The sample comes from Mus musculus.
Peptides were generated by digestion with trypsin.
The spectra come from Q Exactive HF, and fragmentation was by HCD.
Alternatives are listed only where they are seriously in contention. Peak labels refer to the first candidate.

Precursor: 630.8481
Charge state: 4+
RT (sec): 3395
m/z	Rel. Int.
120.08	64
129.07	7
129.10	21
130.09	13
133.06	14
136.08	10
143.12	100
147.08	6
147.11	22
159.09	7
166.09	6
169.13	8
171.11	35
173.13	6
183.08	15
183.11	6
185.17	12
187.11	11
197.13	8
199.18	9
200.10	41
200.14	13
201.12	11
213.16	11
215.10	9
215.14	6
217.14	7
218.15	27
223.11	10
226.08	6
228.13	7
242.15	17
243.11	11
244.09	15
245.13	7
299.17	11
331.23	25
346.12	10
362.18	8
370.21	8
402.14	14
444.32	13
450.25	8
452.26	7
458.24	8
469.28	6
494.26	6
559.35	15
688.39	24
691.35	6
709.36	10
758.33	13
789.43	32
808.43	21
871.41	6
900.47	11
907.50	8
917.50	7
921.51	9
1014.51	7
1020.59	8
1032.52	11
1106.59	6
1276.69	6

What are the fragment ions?
| m/z | ion |
|---|---|
| 147.11 | y1 |
| 218.15 | y2 |
| 331.23 | y3 |
| 444.32 | y4 |
| 559.35 | y5 |
| 688.39 | y6 |
| 789.43 | y7 |
| 917.50 | y8 |
| 1032.52 | y9 |
| 171.11 | b2 |
| 242.15 | b3 |
| 370.21 | b4 |
| 469.28 | b5 |
| 1276.69 | b14 |
| 129.10 | y1-18 |
| 130.09 | y1-17 |
| 200.14 | y2-18 |
| 201.12 | y2-17 |
| 900.47 | y8-17 |
| 450.25 | y8-18(2+) |
| 1014.51 | y9-18 |
| 452.26 | b5-17 |
| 143.12 | a2 |
| 185.17 | internal VL-28 |
| 187.11 | internal VD-28 |
| 200.10 | internal AQ |
| 213.16 | internal VL |
| 215.10 | internal VD |
| 228.13 | internal QV |
| 244.09 | internal DQ |
| 299.17 | internal AQV |
| 346.12 | internal TED |

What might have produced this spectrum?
{"GIAQVAAATGHTVVLVDQTEDILAK": 0.99}

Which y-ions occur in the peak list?
y1, y2, y3, y4, y5, y6, y7, y8 and y9.